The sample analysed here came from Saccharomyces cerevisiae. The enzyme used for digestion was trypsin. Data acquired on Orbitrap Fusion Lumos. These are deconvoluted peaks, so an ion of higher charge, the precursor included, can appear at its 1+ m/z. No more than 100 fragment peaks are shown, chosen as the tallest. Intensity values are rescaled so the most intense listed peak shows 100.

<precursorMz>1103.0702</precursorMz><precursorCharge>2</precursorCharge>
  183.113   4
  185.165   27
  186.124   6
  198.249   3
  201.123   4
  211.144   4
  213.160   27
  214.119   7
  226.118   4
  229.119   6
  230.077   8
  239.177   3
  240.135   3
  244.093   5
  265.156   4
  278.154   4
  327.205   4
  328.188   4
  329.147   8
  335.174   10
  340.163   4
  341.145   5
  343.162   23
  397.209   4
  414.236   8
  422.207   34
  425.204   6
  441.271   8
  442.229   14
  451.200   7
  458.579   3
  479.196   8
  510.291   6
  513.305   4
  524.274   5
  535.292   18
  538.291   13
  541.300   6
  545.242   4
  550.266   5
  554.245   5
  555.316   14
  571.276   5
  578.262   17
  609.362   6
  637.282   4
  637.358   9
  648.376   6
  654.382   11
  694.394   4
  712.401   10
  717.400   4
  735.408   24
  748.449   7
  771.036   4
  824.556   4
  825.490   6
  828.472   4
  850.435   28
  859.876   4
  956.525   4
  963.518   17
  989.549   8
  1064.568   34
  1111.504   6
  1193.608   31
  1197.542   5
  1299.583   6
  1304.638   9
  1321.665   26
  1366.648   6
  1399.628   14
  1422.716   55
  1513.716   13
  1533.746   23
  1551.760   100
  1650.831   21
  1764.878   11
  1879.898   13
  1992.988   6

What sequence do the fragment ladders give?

The 2+ precursor ion, m/z 1103.0702, has neutral mass 2204.126 Da.

The y ladder begins at 19.018 (water plus a proton) and is read from the C-terminus:
y2 278.154: +259.136 = maybe K + M; order not shown
y3 335.174: +57.020 = G
y4 422.207: +87.033 = S
y5 535.292: +113.085 = L/I
y6 648.376: +113.084 = L/I
y7 735.408: +87.032 = S
y8 850.435: +115.027 = D
y9 963.518: +113.083 = L/I
y10 1064.568: +101.050 = T
y11 1193.608: +129.040 = E
y12 1321.665: +128.057 = Q
y13 1422.716: +101.051 = T
y14 1551.760: +129.044 = E
y15 1650.831: +99.071 = V
y16 1764.878: +114.047 = N
y17 1879.898: +115.020 = D
y18 1992.988: +113.090 = L/I
The last y ion falls 212.15 short of MH+, which corresponds to maybe L/I + V; order not shown

b series (read from the N-terminus; start 1.007, a proton):
b2 213.160: +212.153 = maybe L/I + V; order not shown
b4 441.271: +228.111 = maybe D + L/I, or E + V, or M + P; order not shown
b5 555.316: +114.045 = N
b6 654.382: +99.066 = V

From these steps alone: (212.153 Da)LDNVETQETLDSLLSG(259.136 Da). L stands for leucine or isoleucine, which have the same mass.

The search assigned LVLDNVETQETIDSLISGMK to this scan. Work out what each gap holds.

The gap of 212.153 is LV, calculated 212.152.
The gap of 259.136 is MK, calculated 259.135.
Total: 2204.125 Da calculated, 2204.126 Da from the precursor.

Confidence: 99%
Peak annotations:
m/z 1551.760: y14
m/z 1422.716: y13
m/z 1064.568: y10
m/z 422.207: y4
m/z 1193.608: y11
m/z 850.435: y8
m/z 213.160: b2
m/z 185.165: a2
m/z 1321.665: y12
m/z 735.408: y7
m/z 343.162: int. LDN
m/z 1533.746: y14-H2O
m/z 1650.831: y15
m/z 535.292: y5
m/z 963.518: y9
m/z 442.229: int. VLDN
m/z 555.316: b5
m/z 538.291: b5-NH3
m/z 1879.898: y17
m/z 1764.878: y16
m/z 654.382: b6
m/z 335.174: y3
m/z 1304.638: y12-NH3
m/z 637.358: b6-NH3
m/z 329.147: int. DNV
m/z 230.077: int. DN
m/z 441.271: b4
m/z 214.119: int. NV
m/z 648.376: y6
m/z 1992.988: y18
m/z 229.119: int. LD
m/z 186.124: int. NV-CO
m/z 524.274: y10-NH3++
m/z 717.400: y7-H2O
m/z 278.154: y2
m/z 328.188: int. VLD
m/z 201.123: int. SL
m/z 183.113: int. SL-H2O